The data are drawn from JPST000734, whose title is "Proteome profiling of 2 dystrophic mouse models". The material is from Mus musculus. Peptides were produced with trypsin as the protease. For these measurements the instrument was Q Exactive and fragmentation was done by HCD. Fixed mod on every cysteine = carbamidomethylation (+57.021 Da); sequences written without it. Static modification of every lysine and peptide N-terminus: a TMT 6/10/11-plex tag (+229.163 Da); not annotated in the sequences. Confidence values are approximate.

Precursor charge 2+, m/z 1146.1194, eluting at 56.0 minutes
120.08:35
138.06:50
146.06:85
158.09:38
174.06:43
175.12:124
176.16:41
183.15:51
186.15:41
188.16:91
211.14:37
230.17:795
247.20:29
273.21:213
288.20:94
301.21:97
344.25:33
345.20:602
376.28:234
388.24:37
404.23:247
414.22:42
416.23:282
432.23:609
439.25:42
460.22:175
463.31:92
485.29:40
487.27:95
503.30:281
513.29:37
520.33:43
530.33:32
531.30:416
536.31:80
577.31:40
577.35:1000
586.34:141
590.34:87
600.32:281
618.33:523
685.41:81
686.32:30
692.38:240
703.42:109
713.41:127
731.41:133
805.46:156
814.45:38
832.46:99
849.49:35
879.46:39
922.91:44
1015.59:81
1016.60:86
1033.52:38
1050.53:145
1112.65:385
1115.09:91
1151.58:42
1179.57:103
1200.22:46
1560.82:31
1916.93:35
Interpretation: DSVSITW[+31.9898]EPPLLDGGSK 90%
Modifications: dioxidation on W7
Formula: C96[13C]8H165N21[15N]2O34
Calculated mass: 2290.2098 Da
Precursor mass error: +6.3 ppm
Explained intensity: 75%
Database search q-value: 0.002
Precursor neutral mass: 2290.224 Da
Fragment annotation: 376.28 (y1+) | 463.31 (y2+) | 520.33 (y3+) | 577.35 (y4+) | 692.38 (y5+) | 805.46 (y6+) | 1015.59 (y8+) | 1112.65 (y9+) | 1560.82 (y12+) | 345.20 (b1+) | 432.23 (b2+) | 531.30 (b3+) | 618.33 (b4+) | 731.41 (b5+) | 832.46 (b6+) | 1050.53 (b7+) | 1179.57 (b8+) | 414.22 (b2-H2O+) | 513.29 (b3-H2O+) | 600.32 (b4-H2O+) | 713.41 (b5-H2O+) | 814.45 (b6-H2O+) | 404.23 (a2+) | 503.30 (a3+) | 590.34 (a4+) | 703.42 (a5+) | 1151.58 (a8+) | 183.15 (int. PL-CO) | 211.14 (int. PL) | 439.25 (int. PLLD) | 536.31 (int. PPLLD) | 230.17 (tag ion)